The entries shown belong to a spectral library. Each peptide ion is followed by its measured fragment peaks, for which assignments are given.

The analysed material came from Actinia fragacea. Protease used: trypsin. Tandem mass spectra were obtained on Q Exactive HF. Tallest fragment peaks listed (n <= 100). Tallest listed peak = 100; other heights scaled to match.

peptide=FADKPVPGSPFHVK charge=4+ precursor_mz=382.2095
101.107 2 [imm K]
102.055 2
103.055 3
105.066 6
110.071 13 [imm H]
115.087 3
117.066 1
120.081 100 [imm F]
127.087 3
129.066 5
129.102 24 [y(1)-H2O]
130.086 5 [y(1)-NH3]
136.076 3
147.113 14 [y(1)]
155.081 9
169.133 14
170.117 2
175.119 2
183.149 8
187.108 2
187.144 2
191.117 13 [a(2)]
197.128 30
200.139 4
209.139 3
210.197 2
210.209 3
211.144 11
215.139 35
217.133 2
219.112 6 [b(2)]
224.102 2 [internal-PGS-H2O]
225.123 3
226.117 5
237.134 5
242.113 7 [internal-PGS]
242.150 2
243.133 3
244.128 5
246.181 4 [y(2)]
248.070 2
260.659 40
263.139 4
281.150 2
285.134 3
286.126 2
288.202 2
290.160 7 [y(8)+++]
292.165 2
297.155 2
297.228 2
310.175 21
312.150 4
314.183 10 [y(5)++]
315.166 2 [internal-ADK]
315.684 8
322.176 2
325.223 2 [internal-KPV]
330.688 1
334.138 1 [b(3)]
342.156 2
348.694 4 [y(6)-H2O++]
355.116 4
357.700 1 [y(6)++]
359.659 3
369.212 1
374.207 7
392.217 2
401.287 2
402.289 2
407.264 1
412.197 3
412.254 9
423.259 7
425.731 2 [y(8)-H2O++]
434.736 9 [y(8)++]
440.250 2 [internal-DKPV]
481.255 3 [internal-PFHV]
483.292 9
486.235 2 [internal-PGSPF]
493.276 1
502.186 3
511.287 5
514.370 4
515.373 9
520.312 38
526.240 3
530.308 4 [y(4)]
537.303 4
559.286 2 [b(5)]
595.297 1
623.292 4 [internal-PGSPFH]
625.304 4
627.359 13 [y(5)]
665.360 2
714.389 4 [y(6)]
753.399 2 [y(7)-H2O]
771.412 12 [y(7)]
850.453 2 [y(8)-H2O]
868.465 4 [y(8)]
Confidence: 99%

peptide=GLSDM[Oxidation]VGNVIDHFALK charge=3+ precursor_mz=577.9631
102.055 7
106.252 4
110.071 6 [imm H]
119.793 4
120.080 35 [imm F]
122.655 5
129.102 12 [y(1)-H2O]
130.086 8 [y(1)-NH3]
136.075 7
143.117 100 [a(2)]
147.112 20 [y(1)]
156.616 5
157.133 8 [internal-AL-CO]
171.112 36 [b(2)]
172.071 6 [internal-GN]
173.128 17 [internal-LS-CO]
185.127 7 [internal-AL]
185.165 6
194.596 5
195.118 5
201.122 49 [internal-LS]
219.148 6
227.550 5
247.143 11
255.169 7
260.196 7 [y(2)]
263.067 11 [internal-DM[Oxidation]]
263.101 12
264.474 7
265.253 5
269.316 5
271.138 6 [internal-VGN]
272.540 5
275.038 5
279.169 32
286.100 7
300.191 36
315.202 5
330.178 7
331.231 7 [y(3)]
350.100 20 [internal-SDM[Oxidation]]
355.068 8
356.069 10
378.236 6
405.218 5
419.263 6
422.238 7 [y(7)++]
430.239 5
478.300 9 [y(4)]
500.257 6
529.236 7
539.327 6
557.340 36
557.802 5
584.276 12
606.838 7 [y(11)++]
615.359 13 [y(5)]
642.317 6
730.383 19 [y(6)]
749.385 6
749.887 9
757.832 6
843.465 24 [y(7)]
854.406 5
896.465 6
942.529 8 [y(8)]
965.463 8
1113.594 21 [y(10)]
1212.665 8 [y(11)]
1392.077 6
Confidence: 99%

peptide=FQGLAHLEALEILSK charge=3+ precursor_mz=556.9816
101.071 3 [imm Q]
102.055 4 [imm E]
103.054 2
106.326 1
110.071 10 [imm H]
111.653 2
111.844 1
120.080 100 [imm F]
121.079 1
129.102 15 [y(1)-H2O]
129.336 1
130.086 5 [y(1)-NH3]
136.075 2
142.976 1
143.117 2 [internal-GL-CO]
147.112 9 [y(1)]
159.986 1
165.101 27
171.112 2 [internal-GL]
177.584 1
185.091 3
185.170 1
186.091 1
190.680 1
191.117 7
201.122 2 [internal-LS]
209.103 3 [internal-AH]
210.110 7
214.085 2
215.138 2 [internal-LE-CO]
216.133 2 [y(2)-H2O]
219.113 4
223.153 2
234.144 17 [y(2)]
242.080 4
242.185 2
243.133 2 [internal-LE]
256.165 2
256.959 1
259.106 7 [b(2)-NH3]
275.206 2
276.134 7 [b(2)]
284.500 1
294.933 1
300.154 3
303.775 1
314.170 2 [internal-LEA]
314.299 1
316.222 1
322.185 2 [internal-LAH]
347.227 8 [y(3)]
351.213 4
366.148 2
379.207 4 [internal-GLAH]
388.289 2
427.255 2 [internal-LEAL]
443.211 2 [internal-EALE]
460.311 6 [y(4)]
464.296 4
490.236 2
492.289 4
502.284 2
547.247 2
576.830 6 [y(10)++]
589.351 4 [y(5)]
612.851 2
616.398 4
621.332 4
687.434 5
692.370 3
697.402 12 [y(13)++]
702.435 2 [y(6)]
715.439 2
719.292 2
732.360 2
752.917 7
753.423 8
773.394 2
773.471 6 [y(7)]
800.518 3
803.399 3
805.451 3
806.440 2
830.468 12
884.507 2 [y(8)-H2O]
902.517 9 [y(8)]
919.531 2
934.495 8
1015.601 8 [y(9)]
1045.522 4
1047.575 5
1152.652 2 [y(10)]
1153.644 2
1159.616 2
1310.607 1
1565.211 2
Confidence: 99%

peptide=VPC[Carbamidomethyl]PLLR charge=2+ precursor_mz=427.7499
101.071 4
102.055 6
102.091 2
103.054 2
104.053 8
110.071 12
115.086 10
120.080 67
126.054 3
129.102 15
130.086 9
133.042 4 [imm C(cam)]
136.075 8
141.065 3
141.102 3
147.112 16
151.276 2
157.133 2
158.092 2 [y(1)-NH3]
159.076 3
159.091 3
166.060 4
169.133 11 [a(2)]
175.118 11 [y(1)]
176.106 20
183.149 3
185.164 3
186.091 3
187.071 3
187.143 4
197.127 11 [b(2)]
201.086 2
201.122 2
203.127 2
210.004 9
211.143 3
215.138 3
216.097 4
221.127 20
223.154 4
230.095 27
231.112 4
234.144 5
236.121 2
241.081 2
244.164 2
249.122 6
251.149 7
258.089 34
260.196 4
271.176 3 [y(2)-NH3]
278.152 6
288.202 3 [y(2)]
308.170 2
311.170 2
312.154 2
315.366 1
320.682 3
324.228 2 [internal-PLL]
324.431 2
329.180 5
329.688 5 [y(5)++]
331.233 4
333.212 3
334.185 4
339.148 2 [b(3)-H2O]
357.157 3 [b(3)]
364.180 2
364.232 3
371.174 3 [internal-C[Carbamidomethyl]PL]
375.168 2
378.213 44 [y(6)++]
382.189 12
392.194 7
400.178 2
401.285 3 [y(3)]
442.264 2
455.205 2
460.272 3
463.244 2
476.214 2
481.309 3 [y(4)-NH3]
493.241 18
495.272 3
498.337 100 [y(4)]
513.238 2
519.778 2
529.331 3
570.233 2
571.307 3
588.323 2
606.323 23
624.317 3
641.337 4 [y(5)-NH3]
645.349 2
658.366 45 [y(5)]
707.371 12
717.356 2
755.418 23 [y(6)]
788.406 3
Confidence: 99%